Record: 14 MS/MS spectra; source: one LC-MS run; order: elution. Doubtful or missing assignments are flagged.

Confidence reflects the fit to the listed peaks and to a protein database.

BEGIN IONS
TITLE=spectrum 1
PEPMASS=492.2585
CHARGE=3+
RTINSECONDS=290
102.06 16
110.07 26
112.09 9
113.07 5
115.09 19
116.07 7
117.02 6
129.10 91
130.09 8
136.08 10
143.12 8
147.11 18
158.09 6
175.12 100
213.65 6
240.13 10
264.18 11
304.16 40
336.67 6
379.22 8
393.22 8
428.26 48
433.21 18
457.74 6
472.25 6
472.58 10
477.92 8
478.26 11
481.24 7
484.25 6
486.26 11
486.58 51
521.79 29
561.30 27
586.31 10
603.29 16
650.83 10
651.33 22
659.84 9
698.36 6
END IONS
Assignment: unidentified

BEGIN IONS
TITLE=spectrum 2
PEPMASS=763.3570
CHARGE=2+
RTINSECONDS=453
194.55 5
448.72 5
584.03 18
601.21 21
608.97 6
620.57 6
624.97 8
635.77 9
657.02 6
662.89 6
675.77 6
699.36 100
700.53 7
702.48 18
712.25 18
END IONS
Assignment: no confident match

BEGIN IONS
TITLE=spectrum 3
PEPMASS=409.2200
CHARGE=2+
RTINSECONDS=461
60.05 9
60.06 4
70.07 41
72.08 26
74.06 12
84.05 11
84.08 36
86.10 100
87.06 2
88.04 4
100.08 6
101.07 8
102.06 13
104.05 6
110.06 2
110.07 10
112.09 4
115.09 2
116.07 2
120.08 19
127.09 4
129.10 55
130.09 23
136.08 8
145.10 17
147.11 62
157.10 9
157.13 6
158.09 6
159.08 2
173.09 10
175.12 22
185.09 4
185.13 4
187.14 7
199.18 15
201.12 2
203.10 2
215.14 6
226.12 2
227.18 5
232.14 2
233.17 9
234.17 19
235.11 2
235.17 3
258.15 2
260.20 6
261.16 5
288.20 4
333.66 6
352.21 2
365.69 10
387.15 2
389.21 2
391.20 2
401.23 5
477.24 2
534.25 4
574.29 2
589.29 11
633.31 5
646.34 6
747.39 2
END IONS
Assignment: none found

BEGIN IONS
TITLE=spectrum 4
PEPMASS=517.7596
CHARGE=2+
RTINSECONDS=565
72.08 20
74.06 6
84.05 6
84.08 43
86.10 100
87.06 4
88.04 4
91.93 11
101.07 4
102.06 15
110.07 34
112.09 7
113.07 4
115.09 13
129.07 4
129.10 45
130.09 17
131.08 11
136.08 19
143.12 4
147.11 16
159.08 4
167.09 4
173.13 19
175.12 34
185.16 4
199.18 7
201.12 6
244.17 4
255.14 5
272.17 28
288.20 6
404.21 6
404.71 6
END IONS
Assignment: unassigned

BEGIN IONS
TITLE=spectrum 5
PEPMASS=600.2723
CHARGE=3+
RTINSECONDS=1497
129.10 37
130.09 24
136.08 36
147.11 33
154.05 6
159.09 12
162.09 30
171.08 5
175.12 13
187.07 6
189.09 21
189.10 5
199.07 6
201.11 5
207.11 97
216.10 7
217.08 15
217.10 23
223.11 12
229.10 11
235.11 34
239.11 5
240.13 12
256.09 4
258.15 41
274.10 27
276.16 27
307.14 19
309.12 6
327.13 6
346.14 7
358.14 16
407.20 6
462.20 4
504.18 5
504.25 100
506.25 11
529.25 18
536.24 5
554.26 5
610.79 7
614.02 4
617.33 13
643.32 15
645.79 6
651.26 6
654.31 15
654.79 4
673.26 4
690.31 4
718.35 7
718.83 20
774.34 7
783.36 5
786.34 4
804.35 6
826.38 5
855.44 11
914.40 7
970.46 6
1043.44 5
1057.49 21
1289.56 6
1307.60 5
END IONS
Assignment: no confident match

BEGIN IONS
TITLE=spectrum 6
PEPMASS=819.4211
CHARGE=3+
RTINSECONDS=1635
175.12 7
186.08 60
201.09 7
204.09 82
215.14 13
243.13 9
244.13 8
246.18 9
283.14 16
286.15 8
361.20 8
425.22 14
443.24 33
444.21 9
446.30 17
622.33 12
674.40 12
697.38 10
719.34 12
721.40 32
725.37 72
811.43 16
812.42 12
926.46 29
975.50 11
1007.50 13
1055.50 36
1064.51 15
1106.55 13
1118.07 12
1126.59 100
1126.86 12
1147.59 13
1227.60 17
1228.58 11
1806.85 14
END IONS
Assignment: none found

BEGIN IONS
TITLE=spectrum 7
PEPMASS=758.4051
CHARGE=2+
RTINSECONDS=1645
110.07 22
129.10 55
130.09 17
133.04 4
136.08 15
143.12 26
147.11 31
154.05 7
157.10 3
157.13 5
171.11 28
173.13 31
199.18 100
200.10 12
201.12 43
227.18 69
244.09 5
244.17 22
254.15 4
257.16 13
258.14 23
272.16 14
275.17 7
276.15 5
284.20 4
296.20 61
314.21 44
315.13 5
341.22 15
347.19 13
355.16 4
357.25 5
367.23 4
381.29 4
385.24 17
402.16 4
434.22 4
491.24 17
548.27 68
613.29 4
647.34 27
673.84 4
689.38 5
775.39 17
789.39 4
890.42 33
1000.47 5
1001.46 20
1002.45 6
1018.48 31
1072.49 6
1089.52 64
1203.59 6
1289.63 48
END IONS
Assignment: unknown

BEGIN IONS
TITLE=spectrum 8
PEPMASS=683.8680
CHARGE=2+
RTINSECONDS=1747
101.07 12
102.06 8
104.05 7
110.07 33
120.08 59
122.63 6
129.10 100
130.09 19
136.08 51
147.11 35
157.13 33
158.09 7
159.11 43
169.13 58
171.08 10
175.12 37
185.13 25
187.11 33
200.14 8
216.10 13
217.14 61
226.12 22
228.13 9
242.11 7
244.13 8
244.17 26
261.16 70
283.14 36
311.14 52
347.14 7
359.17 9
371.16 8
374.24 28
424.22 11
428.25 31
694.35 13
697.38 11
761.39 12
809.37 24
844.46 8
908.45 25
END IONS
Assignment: unknown

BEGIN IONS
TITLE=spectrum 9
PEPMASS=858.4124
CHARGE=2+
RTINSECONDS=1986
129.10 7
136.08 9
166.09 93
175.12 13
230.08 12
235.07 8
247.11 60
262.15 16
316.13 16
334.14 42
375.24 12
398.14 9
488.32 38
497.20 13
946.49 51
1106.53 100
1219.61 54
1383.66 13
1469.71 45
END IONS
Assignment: no confident match

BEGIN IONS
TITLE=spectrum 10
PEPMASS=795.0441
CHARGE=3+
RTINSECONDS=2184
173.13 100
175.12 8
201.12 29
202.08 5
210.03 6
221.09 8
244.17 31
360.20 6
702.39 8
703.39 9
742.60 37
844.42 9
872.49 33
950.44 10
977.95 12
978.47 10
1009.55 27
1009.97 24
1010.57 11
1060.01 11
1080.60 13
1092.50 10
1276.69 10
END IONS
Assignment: unassigned

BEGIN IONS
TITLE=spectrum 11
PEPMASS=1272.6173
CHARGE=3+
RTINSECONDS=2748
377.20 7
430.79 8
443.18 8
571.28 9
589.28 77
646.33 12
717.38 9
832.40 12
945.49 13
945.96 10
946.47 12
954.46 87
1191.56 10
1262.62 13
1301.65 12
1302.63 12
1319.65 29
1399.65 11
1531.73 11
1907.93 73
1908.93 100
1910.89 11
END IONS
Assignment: no peptide assigned

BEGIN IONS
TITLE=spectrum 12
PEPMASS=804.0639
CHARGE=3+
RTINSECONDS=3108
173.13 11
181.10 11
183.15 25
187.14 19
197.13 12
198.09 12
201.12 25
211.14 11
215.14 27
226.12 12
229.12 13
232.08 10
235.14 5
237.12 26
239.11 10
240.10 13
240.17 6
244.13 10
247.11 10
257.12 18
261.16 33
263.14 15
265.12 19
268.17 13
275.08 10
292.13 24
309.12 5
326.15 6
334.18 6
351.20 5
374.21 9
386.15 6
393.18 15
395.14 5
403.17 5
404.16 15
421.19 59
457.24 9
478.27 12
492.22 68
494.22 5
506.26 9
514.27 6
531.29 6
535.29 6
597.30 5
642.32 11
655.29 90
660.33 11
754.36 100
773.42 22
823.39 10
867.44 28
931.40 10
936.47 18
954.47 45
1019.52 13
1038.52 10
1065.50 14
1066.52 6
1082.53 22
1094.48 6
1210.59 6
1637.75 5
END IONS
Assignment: unassigned

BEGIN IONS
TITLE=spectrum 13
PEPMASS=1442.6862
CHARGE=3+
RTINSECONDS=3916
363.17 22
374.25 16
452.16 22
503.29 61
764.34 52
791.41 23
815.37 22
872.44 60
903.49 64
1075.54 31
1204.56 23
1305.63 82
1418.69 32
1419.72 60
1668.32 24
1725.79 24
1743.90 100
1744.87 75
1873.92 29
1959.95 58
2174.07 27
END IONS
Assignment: unassigned

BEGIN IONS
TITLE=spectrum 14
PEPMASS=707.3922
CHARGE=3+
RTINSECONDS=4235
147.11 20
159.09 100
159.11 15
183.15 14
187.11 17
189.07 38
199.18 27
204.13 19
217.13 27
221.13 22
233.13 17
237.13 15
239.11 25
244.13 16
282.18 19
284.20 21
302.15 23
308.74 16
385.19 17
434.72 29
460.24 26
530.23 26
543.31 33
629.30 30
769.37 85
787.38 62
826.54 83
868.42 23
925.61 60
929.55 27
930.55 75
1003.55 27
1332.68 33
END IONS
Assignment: no confident match

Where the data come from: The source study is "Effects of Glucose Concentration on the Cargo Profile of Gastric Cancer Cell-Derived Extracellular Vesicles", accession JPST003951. The sample under study is from Mus musculus. Experimental condition: strain: GAN-KP gastric cancer cells; material: extracellular vesicles from conditioned medium. Digestion protease: trypsin. Instrument used: Q Exactive.